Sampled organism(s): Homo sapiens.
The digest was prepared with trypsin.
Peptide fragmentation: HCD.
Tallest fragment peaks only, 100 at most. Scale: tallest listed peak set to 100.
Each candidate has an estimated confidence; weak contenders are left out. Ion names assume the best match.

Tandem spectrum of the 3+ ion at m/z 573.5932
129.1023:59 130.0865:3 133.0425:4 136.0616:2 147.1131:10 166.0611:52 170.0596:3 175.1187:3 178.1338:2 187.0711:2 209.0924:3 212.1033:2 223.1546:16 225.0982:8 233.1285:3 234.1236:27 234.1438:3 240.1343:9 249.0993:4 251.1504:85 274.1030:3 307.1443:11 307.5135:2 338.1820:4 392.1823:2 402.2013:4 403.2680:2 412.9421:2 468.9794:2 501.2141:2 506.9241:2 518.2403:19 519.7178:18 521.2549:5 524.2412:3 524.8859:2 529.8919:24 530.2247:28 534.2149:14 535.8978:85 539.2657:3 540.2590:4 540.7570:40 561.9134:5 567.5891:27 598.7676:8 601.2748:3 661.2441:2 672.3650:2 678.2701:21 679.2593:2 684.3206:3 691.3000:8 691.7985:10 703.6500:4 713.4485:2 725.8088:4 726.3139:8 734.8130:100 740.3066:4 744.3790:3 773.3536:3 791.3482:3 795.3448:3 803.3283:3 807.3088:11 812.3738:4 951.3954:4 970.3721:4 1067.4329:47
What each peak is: 129.1023 = y_1-H2O; 130.0865 = y_1-NH3; 133.0425 = Imm-C(cam); 147.1131 = y_1; 187.0711 = int(GE); 212.1033 = int(PN); 223.1546 = a_2; 225.0982 = int(HS); 251.1504 = b_2; 274.1030 = int(SGE); 307.1443 = y_2; 338.1820 = b_3; 402.2013 = int(SGEK); 501.2141 = y_4-NH3; 518.2403 = y_4; 521.2549 = b_9 2+; 524.2412 = b_5; 534.2149 = y_8 2+; 535.8978 = y_13 3+; 567.5891 = p-H2O 3+; 601.2748 = b_10 2+; 661.2441 = y_5-NH3; 678.2701 = y_5; 691.3000 = y_11 2+; 691.7985 = y_11 2+ isotope; 725.8088 = y_12-H2O 2+; 734.8130 = y_12 2+; 807.3088 = y_6; 970.3721 = y_7; 1067.4329 = y_8
Peptide candidates:
#1 IHSGEKPYEC[Carbamidomethyl]PNC[Carbamidomethyl]K | firm, 99%
Elemental formula: C72H111N21O24S2
Monoisotopic mass: 1717.7552 Da
Bonds covered: 11 of 13
Measured neutral mass: 1717.758 Da
Residues whose order the peaks leave open: G4-E5, P11-N12